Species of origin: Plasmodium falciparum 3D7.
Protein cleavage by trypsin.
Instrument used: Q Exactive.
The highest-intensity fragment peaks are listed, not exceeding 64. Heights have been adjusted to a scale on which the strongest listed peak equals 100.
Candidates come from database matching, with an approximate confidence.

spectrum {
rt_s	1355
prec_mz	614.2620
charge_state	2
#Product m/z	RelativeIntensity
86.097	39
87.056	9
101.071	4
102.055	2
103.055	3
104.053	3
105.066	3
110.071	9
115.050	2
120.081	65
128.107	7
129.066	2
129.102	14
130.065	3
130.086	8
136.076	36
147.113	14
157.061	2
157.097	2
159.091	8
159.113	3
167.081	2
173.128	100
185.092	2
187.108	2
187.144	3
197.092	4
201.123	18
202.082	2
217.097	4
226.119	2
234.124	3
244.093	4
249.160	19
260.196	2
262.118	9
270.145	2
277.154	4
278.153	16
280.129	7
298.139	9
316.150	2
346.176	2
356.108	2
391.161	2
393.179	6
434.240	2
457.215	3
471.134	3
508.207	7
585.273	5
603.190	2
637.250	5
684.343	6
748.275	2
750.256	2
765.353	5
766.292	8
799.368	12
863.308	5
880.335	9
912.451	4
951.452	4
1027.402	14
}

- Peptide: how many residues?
  Its length is 10 residues.

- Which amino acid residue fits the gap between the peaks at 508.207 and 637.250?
  The interval measures 129.043 and matches glutamate (E), residue mass 129.043.

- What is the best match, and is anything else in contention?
    SIFNEEDDMK | 0.99

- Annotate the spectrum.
    86.097 Imm-L/I
  87.056 Imm-N
  102.055 Imm-E
  104.053 Imm-M
  120.081 Imm-F
  129.102 y(1)-H2O
  130.086 y(1)-NH3
  147.113 y(1)
  173.128 a(2)
  201.123 b(2)
  234.124 FN-CO internal
  244.093 NE internal
  262.118 FN internal
  278.153 y(2)
  391.161 FNE internal
  393.179 y(3)
  508.207 y(4)
  637.250 y(5)
  748.275 y(6)-H2O
  766.292 y(6)
  863.308 y(7)-NH3
  880.335 y(7)
  1027.402 y(8)

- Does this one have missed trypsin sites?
  There are none.

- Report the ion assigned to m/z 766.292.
  The peak at m/z 766.292 is y(6): the last 6 residues (EEDDMK), charge 1+.

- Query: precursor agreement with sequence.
  theoretical_mz=614.2635; error=-2.5 ppm.